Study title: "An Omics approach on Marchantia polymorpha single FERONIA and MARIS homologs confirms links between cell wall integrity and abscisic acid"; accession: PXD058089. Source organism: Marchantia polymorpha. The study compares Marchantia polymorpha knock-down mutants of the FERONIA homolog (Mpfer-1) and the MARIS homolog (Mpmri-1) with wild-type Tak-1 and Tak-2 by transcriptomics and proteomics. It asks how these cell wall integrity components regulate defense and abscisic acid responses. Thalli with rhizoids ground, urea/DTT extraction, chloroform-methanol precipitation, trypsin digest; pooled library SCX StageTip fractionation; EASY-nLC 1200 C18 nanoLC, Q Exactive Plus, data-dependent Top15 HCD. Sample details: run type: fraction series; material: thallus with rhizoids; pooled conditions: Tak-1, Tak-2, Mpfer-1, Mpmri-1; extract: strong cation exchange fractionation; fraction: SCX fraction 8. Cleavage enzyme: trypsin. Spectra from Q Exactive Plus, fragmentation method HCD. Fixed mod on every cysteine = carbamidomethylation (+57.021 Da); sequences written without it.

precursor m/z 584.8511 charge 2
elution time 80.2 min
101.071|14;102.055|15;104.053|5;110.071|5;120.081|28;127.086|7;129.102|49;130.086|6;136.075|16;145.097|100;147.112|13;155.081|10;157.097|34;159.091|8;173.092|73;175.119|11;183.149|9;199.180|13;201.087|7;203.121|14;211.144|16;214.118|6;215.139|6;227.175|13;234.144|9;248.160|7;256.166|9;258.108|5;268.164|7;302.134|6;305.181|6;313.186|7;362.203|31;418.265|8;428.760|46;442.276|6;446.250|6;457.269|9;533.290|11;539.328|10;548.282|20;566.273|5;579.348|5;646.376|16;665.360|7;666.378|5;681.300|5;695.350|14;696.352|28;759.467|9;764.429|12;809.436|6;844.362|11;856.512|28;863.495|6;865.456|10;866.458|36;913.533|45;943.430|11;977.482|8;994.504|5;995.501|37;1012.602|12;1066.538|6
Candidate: GVVGPLLDAVTK
Confidence: high, 99%
Calculated monoisotopic mass: 1167.6863 Da
Intensity explained: 31%
Precursor neutral mass: 1167.688 Da
Peaks accounted for:
mz,ion
129.102,a2
428.760,y8++
913.533,y9
157.097,b2
856.512,y8
646.376,y6
147.112,y1
1012.602,y10
533.290,y5
256.166,b3
759.467,y7
457.269,y9++
418.265,y4
248.160,y2
313.186,b4
268.164,GPL internal
130.086,y1-NH3